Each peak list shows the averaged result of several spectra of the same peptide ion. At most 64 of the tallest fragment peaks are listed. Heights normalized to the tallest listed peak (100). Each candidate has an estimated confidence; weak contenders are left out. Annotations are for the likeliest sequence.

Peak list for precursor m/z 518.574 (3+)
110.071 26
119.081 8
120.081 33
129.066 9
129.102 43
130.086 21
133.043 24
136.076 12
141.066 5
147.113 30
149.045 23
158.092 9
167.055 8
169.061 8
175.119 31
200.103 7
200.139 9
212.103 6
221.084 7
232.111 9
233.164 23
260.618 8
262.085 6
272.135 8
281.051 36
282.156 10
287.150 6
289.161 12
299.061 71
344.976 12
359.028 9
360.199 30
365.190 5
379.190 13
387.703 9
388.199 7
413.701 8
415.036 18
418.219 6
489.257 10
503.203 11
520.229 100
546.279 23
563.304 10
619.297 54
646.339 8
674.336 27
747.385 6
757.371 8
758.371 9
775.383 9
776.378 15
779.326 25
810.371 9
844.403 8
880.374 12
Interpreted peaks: 175.119 = y1, 289.161 = y2, 360.199 = y3, 520.229 = y4, 260.618 = y4++, 619.297 = y5, 779.326 = y6, 880.374 = y7, 418.219 = b3, 489.257 = b4, 546.279 = b5, 674.336 = b6, 775.383 = b7, 388.199 = b7++, 158.092 = y1-NH3, 272.135 = y2-NH3, 503.203 = y4-NH3, 287.150 = b2-NH3, 757.371 = b7-H2O, 379.190 = b7-H2O++, 646.339 = a6, 747.385 = a7, 129.066 = internal AG, 262.085 = internal TC(+57.02), 120.081 = imm F, 133.043 = imm C(cam)
Putative peptide: FRNAGQTC(+57.02)VC(+57.02)ANR
Assignment confidence: secure, 99%
Runners-up: nothing close
Mods: carbamidomethylation on C8 and carbamidomethylation on C10
Explained intensity: 51%
Backbone bonds with an ion: 10 of 12
Species: Escherichia coli

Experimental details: Organism(s): Escherichia coli. Fragmentation | HCD.